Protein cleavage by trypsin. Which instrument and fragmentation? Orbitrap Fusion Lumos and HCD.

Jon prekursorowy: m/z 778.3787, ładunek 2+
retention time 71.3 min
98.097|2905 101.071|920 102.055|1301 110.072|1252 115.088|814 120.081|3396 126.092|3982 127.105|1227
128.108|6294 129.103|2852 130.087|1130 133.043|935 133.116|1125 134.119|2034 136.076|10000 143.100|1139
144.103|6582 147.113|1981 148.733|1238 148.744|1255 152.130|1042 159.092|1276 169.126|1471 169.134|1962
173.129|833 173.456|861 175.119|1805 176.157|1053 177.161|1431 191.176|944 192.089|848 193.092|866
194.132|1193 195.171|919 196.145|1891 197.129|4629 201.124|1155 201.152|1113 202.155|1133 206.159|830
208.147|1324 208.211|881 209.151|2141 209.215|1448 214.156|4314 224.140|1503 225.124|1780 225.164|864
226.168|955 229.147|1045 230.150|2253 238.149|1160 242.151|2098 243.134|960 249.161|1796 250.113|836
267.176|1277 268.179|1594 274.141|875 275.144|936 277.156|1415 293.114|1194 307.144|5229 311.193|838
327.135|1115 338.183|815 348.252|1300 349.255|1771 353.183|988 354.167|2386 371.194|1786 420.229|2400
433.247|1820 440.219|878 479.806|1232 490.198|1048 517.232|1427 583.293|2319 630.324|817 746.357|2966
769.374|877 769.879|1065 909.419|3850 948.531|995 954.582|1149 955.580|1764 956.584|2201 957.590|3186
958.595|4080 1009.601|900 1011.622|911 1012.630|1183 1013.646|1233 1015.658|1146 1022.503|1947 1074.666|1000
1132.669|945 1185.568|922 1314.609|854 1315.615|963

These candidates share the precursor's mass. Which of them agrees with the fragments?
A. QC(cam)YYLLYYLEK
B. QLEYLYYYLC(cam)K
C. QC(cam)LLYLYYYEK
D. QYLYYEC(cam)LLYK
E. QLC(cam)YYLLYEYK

B, QLEYLYYYLC(cam)K. b and y ions matched in the spectrum: 1 for A, 11 for B, 1 for C, 1 for D and 3 for E.

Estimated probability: 0.99
Assignments:
101.071 a1
102.055 imm E
129.103 y1-18
130.087 y1-17
133.043 imm C(cam)
136.076 imm Y
147.113 y1
214.156 a2
224.140 b2-18
225.124 b2-17
242.151 b2
307.144 y2
353.183 b3-18
354.167 b3-17
371.194 b3
420.229 y3
440.219 internal YLY
490.198 internal YYY
517.232 b4-17
583.293 y4
746.357 y5
769.374 prec-18^2
769.879 prec-18^2+i
909.419 y6
1022.503 y7
1185.568 y8
1314.609 y9
1315.615 y9+i